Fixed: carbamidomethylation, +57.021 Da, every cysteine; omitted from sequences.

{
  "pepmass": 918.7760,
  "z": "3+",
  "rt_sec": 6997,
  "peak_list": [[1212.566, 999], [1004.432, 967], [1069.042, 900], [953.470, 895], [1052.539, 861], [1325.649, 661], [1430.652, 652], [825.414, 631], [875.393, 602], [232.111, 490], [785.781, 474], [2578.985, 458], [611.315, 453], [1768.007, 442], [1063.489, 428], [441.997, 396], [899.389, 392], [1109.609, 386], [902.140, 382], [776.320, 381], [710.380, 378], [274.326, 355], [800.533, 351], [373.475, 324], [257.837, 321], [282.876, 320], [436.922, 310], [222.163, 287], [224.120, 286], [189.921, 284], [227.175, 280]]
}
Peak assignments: 611.32 is y5, 710.38 is y6 +V, 825.41 is y7 +D, 953.47 is y8 +Q, 1052.54 is y9 +V, 1212.57 is y10 +C, 1325.65 is y11 +I, 776.32 is b6, 875.39 is b7 +V, 1004.43 is b8 +E, 1063.49 is b18-H2O²⁺
Likeliest peptide: ISMFCHVEPTQVICVQDVSSVYR [0.90]
Modified residues: only the fixed ones | Chemical formula: C119H188N32O37S3 | Monoisotopic mass: 2753.2975 Da | Intensity explained: 47% | Bonds covered: 10 of 22 | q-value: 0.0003 | Protein: CTP synthase (CTPS1, A0A671WKC8) | Residues: 242-264 | Protein's organism: Sparus aurata

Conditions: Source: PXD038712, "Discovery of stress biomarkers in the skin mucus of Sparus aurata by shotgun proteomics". Organism of origin: Sparus aurata. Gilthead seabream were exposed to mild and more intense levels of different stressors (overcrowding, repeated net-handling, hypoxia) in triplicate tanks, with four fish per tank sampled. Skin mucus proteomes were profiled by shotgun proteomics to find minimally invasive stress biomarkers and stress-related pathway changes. Sample conditions: material: skin mucus; treatment: hypoxia. The proteins had been digested by trypsin. Mass spectrometer used: Q Exactive.